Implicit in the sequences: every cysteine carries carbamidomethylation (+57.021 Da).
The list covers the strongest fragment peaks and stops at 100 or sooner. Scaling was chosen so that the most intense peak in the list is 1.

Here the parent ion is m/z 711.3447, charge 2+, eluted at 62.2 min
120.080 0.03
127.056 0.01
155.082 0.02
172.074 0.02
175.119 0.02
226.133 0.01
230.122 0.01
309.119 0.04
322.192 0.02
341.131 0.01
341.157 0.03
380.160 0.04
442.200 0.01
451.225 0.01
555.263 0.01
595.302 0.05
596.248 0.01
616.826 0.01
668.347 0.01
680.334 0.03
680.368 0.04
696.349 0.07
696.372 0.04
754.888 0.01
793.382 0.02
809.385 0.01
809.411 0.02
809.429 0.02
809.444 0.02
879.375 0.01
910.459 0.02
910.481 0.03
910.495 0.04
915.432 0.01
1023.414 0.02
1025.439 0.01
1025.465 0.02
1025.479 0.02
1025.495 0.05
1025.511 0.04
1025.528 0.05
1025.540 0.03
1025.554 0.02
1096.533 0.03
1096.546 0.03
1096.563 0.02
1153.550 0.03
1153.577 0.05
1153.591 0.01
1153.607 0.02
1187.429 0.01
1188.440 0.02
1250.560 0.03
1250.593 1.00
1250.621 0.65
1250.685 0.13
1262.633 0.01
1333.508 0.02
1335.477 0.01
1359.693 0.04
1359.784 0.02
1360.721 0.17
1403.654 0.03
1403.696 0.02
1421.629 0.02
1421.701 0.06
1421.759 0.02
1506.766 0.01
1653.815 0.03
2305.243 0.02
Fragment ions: 1250.621: y11, 696.349: y5, 1153.577: y10, 595.302: y4, 309.119: b4-NH3, 1025.511: y8, 380.160: b5-NH3, 1096.546: y9, 910.481: y7, 120.080: immonium F, 809.429: y6, 322.192: y2, 175.119: y1, 172.074: b2, 809.385: b9-H2O
Candidate sequences: {"GNPGADTLTSWFR": "very high, 99%"}
Modifications: none | Elemental formula: C63H92N18O20 | Theoretical neutral mass: 1420.6735 Da | Error: +0.9 ppm | Intensity explained: 31% | Cleavages seen: 10 of 12 | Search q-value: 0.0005 | From protein: 21 kDa seed protein (LOC107938173, A0A1U8MIX0) | Protein positions: 145-157 | Species: Gossypium hirsutum | Neutral mass: 1420.675 Da | Order taken from the database: G1-N2, S10-W11

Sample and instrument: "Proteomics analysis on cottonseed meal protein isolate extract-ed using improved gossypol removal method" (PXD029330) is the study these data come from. The analysed material came from Gossypium hirsutum. The sample: material: cottonseed meal protein isolate; treatment: gossypol removal (phosphoric acid in ethanol). The digest was prepared with trypsin. Acquisition was done on TripleTOF 6600.